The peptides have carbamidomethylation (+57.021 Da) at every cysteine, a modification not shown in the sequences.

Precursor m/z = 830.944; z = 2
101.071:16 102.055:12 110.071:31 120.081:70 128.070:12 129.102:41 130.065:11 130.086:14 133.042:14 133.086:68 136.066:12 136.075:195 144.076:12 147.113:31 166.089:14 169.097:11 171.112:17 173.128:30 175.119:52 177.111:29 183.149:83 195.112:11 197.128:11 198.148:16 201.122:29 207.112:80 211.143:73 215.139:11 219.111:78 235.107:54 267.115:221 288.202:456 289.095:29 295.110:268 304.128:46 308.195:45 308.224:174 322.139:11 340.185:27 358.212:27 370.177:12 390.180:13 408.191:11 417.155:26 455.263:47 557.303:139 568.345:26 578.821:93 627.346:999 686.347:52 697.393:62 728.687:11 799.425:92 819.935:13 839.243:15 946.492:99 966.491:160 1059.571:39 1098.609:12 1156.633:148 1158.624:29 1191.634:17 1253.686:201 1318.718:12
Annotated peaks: y(1) +R (175.119), y(2) +L (288.202), y(5) +PGD (557.303), y(6) +E (686.347), y(7) +L (799.425), y(8) +F (946.492), y(9) +L (1059.571), y(10) +P (1156.633), y(10) 2+ (578.821), y(11) +P (1253.686), y(11) 2+ (627.346), b(2) +YM (295.110), b(3) +L (408.191), b(3)-H2O (390.180), a(2) (267.115), int(LP-CO) (183.149), int(PP) (195.112), int(LP) (211.143), int(LPP) (308.195), int(LEP) (340.185), int(PLF) (358.212), int(PPLF) (455.263), int(PPLFL) (568.345), int(PPLFLE) (697.393), E immonium (102.055), F immonium (120.081), Y immonium (136.075)
ID: YMLPPLFLEPGDLR (confidence 0.99)
Chemical formula: C79H121N17O20S
Calculated mass: 1659.8695 Da
Share of listed intensity explained: 75%
Backbone bonds with an ion: 10 of 13
Order not shown by the fragments: Y1-M2, P10-D12

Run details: In terms of species, the sample is from Homo sapiens. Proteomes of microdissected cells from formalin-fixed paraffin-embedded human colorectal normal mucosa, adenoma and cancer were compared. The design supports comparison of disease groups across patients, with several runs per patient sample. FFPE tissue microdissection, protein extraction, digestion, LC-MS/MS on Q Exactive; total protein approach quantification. Experimental condition: material: colorectal tissue, microdissected cells (FFPE); clinical group: normal mucosa. Fragmentation type: HCD.